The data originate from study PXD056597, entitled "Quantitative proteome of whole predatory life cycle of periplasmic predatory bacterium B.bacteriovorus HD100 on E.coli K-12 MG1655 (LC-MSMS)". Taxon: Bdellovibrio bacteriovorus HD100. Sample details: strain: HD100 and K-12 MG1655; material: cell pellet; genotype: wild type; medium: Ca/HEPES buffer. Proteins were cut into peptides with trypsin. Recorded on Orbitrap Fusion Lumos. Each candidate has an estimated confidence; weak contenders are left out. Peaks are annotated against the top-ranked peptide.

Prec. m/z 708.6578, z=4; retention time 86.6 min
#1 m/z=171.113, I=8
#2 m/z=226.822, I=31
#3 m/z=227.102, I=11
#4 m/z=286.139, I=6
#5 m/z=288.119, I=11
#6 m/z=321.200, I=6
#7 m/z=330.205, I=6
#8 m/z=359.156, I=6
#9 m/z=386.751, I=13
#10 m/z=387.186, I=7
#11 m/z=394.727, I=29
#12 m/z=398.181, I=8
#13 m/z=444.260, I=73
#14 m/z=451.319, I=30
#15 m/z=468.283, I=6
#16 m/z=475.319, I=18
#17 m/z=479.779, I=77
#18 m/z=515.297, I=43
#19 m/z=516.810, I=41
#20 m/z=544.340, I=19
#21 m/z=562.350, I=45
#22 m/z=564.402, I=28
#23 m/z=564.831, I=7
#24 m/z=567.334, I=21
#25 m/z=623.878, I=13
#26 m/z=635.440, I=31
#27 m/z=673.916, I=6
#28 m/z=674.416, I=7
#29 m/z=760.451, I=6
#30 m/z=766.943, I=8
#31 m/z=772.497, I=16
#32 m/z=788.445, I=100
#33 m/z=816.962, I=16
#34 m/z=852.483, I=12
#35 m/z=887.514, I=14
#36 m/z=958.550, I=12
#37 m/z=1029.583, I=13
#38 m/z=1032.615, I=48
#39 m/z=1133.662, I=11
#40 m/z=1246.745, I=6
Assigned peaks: 451.319 -> y1+ | 564.402 -> y2+ | 635.440 -> y3+ | 772.497 -> y4+ | 386.751 -> y4++ | 468.283 -> y5++ | 1032.615 -> y6+ | 516.810 -> y6++ | 1133.662 -> y7+ | 567.334 -> y7++ | 1246.745 -> y8+ | 623.878 -> y8++ | 816.962 -> y12++ | 852.483 -> y13++ | 475.319 -> b2+ | 562.350 -> b3+ | 788.445 -> b5+ | 887.514 -> b6+ | 958.550 -> b7+ | 1029.583 -> b8+ | 544.340 -> b3-H2O+ | 760.451 -> a5+ | 171.113 -> internal VA | 227.102 -> internal PE | 286.139 -> internal DAV | 288.119 -> internal ATD | 359.156 -> internal ATDA | 387.186 -> internal VATD | 398.181 -> internal PYH
Candidate: [TMTpro]-GISPEVAAVATDAVLTPYHAIK[TMTpro], 99%
Mods: a TMTpro tag on the N-terminus and a TMTpro tag on K22 | Elemental formula: C117[13C]14H213N27[15N]4O37 | Calculated monoisotopic mass: 2830.6090 Da | Precursor mass error: -2.4 ppm | Backbone bonds with an ion: 16 of 21 | From protein: Putative alcohol dehydrogenase I (adh, Q6MJG4) | Residues: 137-158 | Organism: Bdellovibrio bacteriovorus | Neutral mass: 2830.602 Da | Order taken from the database: G1-I2, P4-E5, T11-V14